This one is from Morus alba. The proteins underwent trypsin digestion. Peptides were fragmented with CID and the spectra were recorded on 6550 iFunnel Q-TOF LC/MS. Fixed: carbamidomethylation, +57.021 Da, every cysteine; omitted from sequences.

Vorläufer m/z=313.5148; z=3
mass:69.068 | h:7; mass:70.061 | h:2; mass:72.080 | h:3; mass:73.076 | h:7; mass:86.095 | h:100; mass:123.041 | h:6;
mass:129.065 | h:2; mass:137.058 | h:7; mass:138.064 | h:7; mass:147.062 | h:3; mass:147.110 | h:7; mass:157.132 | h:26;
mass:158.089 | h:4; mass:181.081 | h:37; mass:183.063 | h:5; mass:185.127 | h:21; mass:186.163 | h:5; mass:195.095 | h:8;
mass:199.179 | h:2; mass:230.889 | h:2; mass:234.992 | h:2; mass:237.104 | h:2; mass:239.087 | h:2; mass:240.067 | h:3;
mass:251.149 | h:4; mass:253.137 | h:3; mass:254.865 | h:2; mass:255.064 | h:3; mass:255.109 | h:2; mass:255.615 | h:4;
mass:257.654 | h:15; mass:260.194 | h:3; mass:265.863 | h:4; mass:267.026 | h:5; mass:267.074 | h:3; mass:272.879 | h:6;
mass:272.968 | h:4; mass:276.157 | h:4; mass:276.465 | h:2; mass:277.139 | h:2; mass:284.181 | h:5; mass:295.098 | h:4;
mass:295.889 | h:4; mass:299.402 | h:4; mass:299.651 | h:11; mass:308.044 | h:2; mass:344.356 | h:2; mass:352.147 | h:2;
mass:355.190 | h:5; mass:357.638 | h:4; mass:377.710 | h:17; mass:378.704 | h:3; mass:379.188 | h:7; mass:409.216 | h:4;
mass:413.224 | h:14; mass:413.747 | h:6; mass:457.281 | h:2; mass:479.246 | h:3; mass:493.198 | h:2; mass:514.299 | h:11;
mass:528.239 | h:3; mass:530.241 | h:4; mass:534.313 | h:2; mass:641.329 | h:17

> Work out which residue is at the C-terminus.
K = lysine.

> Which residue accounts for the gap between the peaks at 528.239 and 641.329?
The gap amounts to 113.090; the matching residue is leucine or isoleucine (L/I) at residue mass 113.084.

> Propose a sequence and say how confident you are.
  IAILDHEK: 95%

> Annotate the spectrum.
* 147.110 = y1
* 276.157 = y2
* 528.239 = y4
* 641.329 = y5
* 377.710 = y6 2+
* 413.224 = y7 2+
* 185.127 = b2
* 255.615 = y4-H2O 2+
* 157.132 = a2
* 86.095 = Imm-L/I

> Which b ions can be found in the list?
b2.